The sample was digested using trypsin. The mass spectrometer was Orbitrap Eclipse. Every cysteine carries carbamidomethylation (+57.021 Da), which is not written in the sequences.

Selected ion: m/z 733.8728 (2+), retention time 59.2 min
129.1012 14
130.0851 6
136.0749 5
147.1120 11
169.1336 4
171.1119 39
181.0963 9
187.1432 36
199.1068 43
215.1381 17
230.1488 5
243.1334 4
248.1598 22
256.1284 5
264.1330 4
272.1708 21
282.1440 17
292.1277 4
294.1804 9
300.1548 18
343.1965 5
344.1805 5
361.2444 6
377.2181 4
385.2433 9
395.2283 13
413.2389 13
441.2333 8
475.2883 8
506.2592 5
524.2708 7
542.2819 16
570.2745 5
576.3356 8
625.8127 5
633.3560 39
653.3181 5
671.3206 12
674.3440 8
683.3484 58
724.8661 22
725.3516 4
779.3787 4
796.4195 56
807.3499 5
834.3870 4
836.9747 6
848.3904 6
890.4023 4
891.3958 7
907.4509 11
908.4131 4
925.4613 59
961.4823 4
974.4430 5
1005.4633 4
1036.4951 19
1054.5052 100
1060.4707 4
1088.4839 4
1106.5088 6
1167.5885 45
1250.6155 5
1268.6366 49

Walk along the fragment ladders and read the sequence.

At charge 2+, a precursor m/z of 733.8728 gives a neutral mass of 1465.731 Da.

The y ladder begins at 19.018 (water plus a proton) and is read from the C-terminus:
y1 147.1120: +128.0942 = K
y2 248.1598: +101.0478 = T
y3 361.2444: +113.0846 = L/I
y4 475.2883: +114.0439 = N
y5 576.3356: +101.0473 = T
y6 633.3560: +57.0204 = G
y7 796.4195: +163.0635 = Y
y8 925.4613: +129.0418 = E
y9 1054.5052: +129.0439 = E
y10 1167.5885: +113.0833 = L/I
y11 1268.6366: +101.0481 = T
The last y ion falls 198.10 short of MH+, which corresponds to perhaps P + T (order unknown)

The b ions, taken from the N-terminus, build up from a proton (1.007):
b2 199.1068: +198.0995 = perhaps P + T (order unknown)
b3 300.1548: +101.0480 = T
b4 413.2389: +113.0841 = L/I
b5 542.2819: +129.0430 = E
b6 671.3206: +129.0387 = E
b7 834.3870: +163.0664 = Y
b 1106.5088: +272.1218 = a gap, left open
How far from the last b ion to MH+ minus water? 342.22 = a gap, left open

The steps fix (198.0995 Da)TLEEYGTNLTK, where a mass stands for residues that they leave open. Read L as L or I.

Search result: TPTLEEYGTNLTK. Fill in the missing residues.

The gap of 198.0995 is TP, calculated 198.100.
Its calculated mass is 1465.730 Da, and the precursor gives 1465.731.

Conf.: 0.99
Labelled peaks: 129.10 is y1-H2O+; 130.09 is y1-NH3+; 136.07 is imm Y; 147.11 is y1+; 171.11 is a2+; 181.10 is b2-H2O+; 187.14 is TL-CO internal; 199.11 is b2+; 215.14 is TL internal; 230.15 is y2-H2O+; 243.13 is LE internal; 248.16 is y2+; 282.14 is b3-H2O+; 300.15 is b3+; 344.18 is TLE internal; 361.24 is y3+; 385.24 is a4+; 395.23 is b4-H2O+; 413.24 is b4+; 441.23 is PTLE internal; 475.29 is y4+; 524.27 is b5-H2O+; 542.28 is b5+; 570.27 is PTLEE internal; 576.34 is y5+; 625.81 is y11-H2O++; 633.36 is y6+; 653.32 is b6-H2O+; 671.32 is b6+; 674.34 is y12-H2O++; 683.35 is y12++; 724.87 is p-H2O++; 725.35 is p-NH3++; 796.42 is y7+; 834.39 is b7+; 907.45 is y8-H2O+; 925.46 is y8+; 974.44 is b9-H2O+; 1036.50 is y9-H2O+; 1054.51 is y9+; 1088.48 is b10-H2O+; 1106.51 is b10+; 1167.59 is y10+; 1250.62 is y11-H2O+; 1268.64 is y11+